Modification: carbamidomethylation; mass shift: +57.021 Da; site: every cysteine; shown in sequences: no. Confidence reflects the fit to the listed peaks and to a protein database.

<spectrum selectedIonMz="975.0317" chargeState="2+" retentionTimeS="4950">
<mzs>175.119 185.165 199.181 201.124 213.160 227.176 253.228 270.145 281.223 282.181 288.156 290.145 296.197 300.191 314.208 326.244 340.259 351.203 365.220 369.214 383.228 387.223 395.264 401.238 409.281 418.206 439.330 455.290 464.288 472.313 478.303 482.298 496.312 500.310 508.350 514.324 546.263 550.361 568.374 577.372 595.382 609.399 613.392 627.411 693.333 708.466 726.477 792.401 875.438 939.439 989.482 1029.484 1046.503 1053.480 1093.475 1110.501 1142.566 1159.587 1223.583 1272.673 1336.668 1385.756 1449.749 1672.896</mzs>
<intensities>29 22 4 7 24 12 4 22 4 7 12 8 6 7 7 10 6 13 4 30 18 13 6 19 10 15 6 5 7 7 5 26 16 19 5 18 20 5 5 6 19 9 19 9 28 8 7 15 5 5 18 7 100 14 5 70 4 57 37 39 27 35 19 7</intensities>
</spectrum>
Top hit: VISSILLLGNM(+15.99)VFQQDR
Assignment confidence: 0.99
Formula: C86H145N23O26S; Theoretical neutral mass: 1948.0452 Da; Mass error: +1.9 ppm; Matched intensity: 83%; Bonds covered: 15 of 16; Order taken from the database: V1-I2
Fragment matches: 175.119 (y1) | 185.165 (a2) | 199.181 (int(IL-CO)) | 201.124 (int(IS)) | 213.160 (b2) | 227.176 (int(IL)) | 270.145 (int(ISS-H2O)) | 282.181 (b3-H2O) | 288.156 (int(ISS)) | 290.145 (y2) | 296.197 (int(SIL-H2O)) | 300.191 (b3) | 314.208 (int(SIL)) | 340.259 (int(ILL)) | 369.214 (b4-H2O) | 387.223 (b4) | 401.238 (int(ISSI)) | 418.206 (y3) | 472.313 (a5) | 482.298 (b5-H2O) | 500.310 (b5) | 546.263 (y4) | 595.382 (b6-H2O) | 613.392 (b6) | 693.333 (y5) | 708.466 (b7-H2O) | 726.477 (b7) | 792.401 (y6) | 875.438 (y7-CH4SO) | 939.439 (y7) | 989.482 (y8-CH4SO) | 1046.503 (y9-CH4SO) | 1053.480 (y8) | 1093.475 (y9-NH3) | 1110.501 (y9) | 1159.587 (y10-CH4SO) | 1223.583 (y10) | 1272.673 (y11-CH4SO) | 1336.668 (y11) | 1385.756 (y12-CH4SO) | 1449.749 (y12) | 1672.896 (y15-CH4SO)

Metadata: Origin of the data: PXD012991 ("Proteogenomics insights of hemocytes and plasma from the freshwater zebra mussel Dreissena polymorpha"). Sample species: Dreissena polymorpha. Digest: trypsin. The spectra were recorded on Q Exactive.